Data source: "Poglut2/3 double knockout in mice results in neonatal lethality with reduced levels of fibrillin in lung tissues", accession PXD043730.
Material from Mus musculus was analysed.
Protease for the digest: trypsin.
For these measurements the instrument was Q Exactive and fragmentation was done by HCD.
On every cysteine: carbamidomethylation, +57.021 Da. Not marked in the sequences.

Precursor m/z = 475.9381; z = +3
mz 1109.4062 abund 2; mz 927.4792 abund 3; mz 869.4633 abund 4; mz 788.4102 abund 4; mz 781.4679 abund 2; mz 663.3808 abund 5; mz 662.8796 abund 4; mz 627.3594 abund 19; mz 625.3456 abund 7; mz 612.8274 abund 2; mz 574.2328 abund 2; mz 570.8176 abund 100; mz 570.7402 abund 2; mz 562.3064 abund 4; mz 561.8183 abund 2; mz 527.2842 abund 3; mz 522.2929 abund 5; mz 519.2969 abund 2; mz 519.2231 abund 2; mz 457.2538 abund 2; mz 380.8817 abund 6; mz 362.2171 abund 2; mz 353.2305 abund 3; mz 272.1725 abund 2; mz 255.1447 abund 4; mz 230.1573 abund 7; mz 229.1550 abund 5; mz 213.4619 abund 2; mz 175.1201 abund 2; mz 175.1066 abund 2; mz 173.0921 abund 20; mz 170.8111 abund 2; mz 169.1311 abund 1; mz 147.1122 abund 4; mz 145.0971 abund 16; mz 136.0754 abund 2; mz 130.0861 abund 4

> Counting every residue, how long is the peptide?
Length: 13 residues.

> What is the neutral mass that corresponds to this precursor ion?
Multiplying (m/z − 1.00728) by 3 gives a neutral mass of 1424.792 Da.

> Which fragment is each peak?
  136.0754 imm(Y)
  145.0971 a2
  173.0921 b2
  175.1201 y1
  255.1447 y2-NH3
  272.1725 y2
  353.2305 PVR internal
  380.8817 y10 3+
  457.2538 y4
  522.2929 y9 2+
  562.3064 y10-NH3 2+
  570.8176 y10 2+
  625.3456 y6
  627.3594 y11 2+
  662.8796 y12 2+
  663.3808 y12 2+ isotope
  788.4102 y7
  927.4792 y8-NH3

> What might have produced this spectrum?
TAIPVRYPAANPR, very high